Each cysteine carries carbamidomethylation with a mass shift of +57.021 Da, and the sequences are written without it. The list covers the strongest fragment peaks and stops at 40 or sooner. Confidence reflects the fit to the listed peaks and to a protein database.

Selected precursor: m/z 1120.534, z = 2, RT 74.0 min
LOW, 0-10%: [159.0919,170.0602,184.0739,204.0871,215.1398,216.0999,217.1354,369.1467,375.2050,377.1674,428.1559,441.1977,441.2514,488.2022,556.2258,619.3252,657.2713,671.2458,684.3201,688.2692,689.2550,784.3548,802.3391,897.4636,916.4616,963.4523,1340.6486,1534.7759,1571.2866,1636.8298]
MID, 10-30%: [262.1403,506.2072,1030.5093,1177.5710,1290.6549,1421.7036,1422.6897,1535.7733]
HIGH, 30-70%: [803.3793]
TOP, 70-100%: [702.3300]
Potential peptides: {"GFDGNNTIMLFNITPVEDDK": "99%"}
Explained intensity: 74%; Cleavages seen: 11 of 19
Peak labels: 215.1398 is int. TI; 216.0999 is int. NT; 262.1403 is y2; 375.2050 is int. LFN; 377.1674 is y3; 441.1977 is int. PVED; 488.2022 is y4-H2O; 506.2072 is y4; 556.2258 is int. PVEDD; 684.3201 is y6-H2O; 688.2692 is b7-H2O; 689.2550 is b7-NH3; 702.3300 is y6; 802.3391 is b8-NH3; 803.3793 is y7; 916.4616 is y8; 1030.5093 is y9; 1177.5710 is y10; 1290.6549 is y11; 1421.7036 is y12; 1534.7759 is y13; 1535.7733 is y13 isotope

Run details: Peptides were produced with trypsin as the protease. Precursor fragmentation: HCD.